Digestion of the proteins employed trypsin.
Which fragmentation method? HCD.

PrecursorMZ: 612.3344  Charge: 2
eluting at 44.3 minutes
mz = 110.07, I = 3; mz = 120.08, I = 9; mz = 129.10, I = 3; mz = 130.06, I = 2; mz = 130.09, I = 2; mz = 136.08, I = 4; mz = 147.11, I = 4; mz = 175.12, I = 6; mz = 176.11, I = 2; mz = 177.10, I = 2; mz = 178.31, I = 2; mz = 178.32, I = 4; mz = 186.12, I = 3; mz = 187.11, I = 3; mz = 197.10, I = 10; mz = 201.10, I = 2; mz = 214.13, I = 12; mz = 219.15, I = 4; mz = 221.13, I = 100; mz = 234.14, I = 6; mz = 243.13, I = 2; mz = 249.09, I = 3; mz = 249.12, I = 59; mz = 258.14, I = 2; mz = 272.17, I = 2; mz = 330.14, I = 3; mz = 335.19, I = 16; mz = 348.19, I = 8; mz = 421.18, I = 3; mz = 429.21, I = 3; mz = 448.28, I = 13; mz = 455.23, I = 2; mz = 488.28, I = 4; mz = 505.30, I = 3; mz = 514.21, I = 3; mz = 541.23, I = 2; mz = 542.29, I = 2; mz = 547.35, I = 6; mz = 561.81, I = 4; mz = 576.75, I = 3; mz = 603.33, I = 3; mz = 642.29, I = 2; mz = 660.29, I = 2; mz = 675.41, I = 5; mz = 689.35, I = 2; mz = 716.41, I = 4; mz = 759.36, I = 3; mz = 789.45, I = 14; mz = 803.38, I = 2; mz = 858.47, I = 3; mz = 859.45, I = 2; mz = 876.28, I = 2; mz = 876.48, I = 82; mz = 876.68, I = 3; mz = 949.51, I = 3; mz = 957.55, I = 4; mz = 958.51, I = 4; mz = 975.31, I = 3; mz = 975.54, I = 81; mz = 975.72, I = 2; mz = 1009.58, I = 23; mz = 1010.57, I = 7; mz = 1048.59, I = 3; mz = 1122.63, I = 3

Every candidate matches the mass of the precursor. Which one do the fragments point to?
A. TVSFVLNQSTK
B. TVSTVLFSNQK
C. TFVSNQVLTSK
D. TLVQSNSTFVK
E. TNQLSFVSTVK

Choice C (TFVSNQVLTSK).

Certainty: 0.99
Peak labels: 221.13 = a2+ | 876.48 = y8+ | 975.54 = y9+ | 249.12 = b2+ | 335.19 = y3+ | 789.45 = y7+ | 448.28 = y4+ | 120.08 = imm. F | 348.19 = b3+ | 547.35 = y5+ | 234.14 = y2+ | 675.41 = y6+ | 561.81 = y10++ | 488.28 = y9++ | 147.11 = y1+ | 958.51 = y9-NH3+ | 1122.63 = y10+ | 129.10 = y1-H2O+ | 603.33 = parent-H2O++ | 429.21 = VSNQ internal | 187.11 = VS internal | 330.14 = SNQ internal | 858.47 = y8-H2O+ | 759.36 = b7-NH3+ | 130.09 = y1-NH3+ | 859.45 = y8-NH3+ | 660.29 = b6-NH3+